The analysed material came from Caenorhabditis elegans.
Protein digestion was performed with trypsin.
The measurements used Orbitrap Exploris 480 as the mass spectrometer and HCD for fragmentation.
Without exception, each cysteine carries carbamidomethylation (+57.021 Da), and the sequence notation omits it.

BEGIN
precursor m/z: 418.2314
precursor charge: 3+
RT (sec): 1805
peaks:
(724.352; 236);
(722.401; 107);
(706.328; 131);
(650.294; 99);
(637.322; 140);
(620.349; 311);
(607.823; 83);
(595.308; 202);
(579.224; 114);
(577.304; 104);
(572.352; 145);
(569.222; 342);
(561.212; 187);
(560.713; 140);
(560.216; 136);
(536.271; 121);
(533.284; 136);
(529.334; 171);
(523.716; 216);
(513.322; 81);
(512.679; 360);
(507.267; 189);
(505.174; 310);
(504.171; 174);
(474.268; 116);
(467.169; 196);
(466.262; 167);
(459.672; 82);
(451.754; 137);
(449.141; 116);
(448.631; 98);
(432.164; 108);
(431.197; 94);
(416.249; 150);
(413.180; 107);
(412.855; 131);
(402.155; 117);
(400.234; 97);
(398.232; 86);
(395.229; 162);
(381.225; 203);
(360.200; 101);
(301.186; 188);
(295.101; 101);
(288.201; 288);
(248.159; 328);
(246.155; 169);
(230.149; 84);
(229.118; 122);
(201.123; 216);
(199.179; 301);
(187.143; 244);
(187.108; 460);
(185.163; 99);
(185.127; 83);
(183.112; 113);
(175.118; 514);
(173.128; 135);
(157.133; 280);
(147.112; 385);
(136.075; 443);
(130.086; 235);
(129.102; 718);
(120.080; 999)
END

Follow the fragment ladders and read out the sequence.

Since the precursor at m/z 418.2314 has charge 3+, its neutral mass is 1251.672 Da.

y series, C-terminal end first, starting from the mass of water plus a proton (19.018):
y1 147.112: +128.094 = K
y2 248.159: +101.047 = T
y3 395.229: +147.070 = F
y4 466.262: +71.033 = A
y5 595.308: +129.046 = E
y6 724.352: +129.044 = E
From the last y ion to the whole peptide (MH+): 528.33 = a gap, left open

b ions: N-terminus first, starting mass one proton (1.007):
b 416.249: +415.242 = a gap, left open
b 529.334: +113.085 = L/I

Result: [gap 415.242]LEEAFTK, incomplete where a mass is shown. L = Leu or Ile.

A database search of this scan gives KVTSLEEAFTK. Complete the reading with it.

415.242 = KVTS (calculated 415.243)
The peptide's calculated mass is 1251.671 Da.

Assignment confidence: 0.99
Labelled peaks: 147.112 y1, 248.159 y2, 395.229 y3, 466.262 y4, 595.308 y5, 724.352 y6, 416.249 b4, 529.334 b5, 129.102 y1-18, 130.086 y1-17, 230.149 y2-18, 577.304 y5-18, 120.080 imm F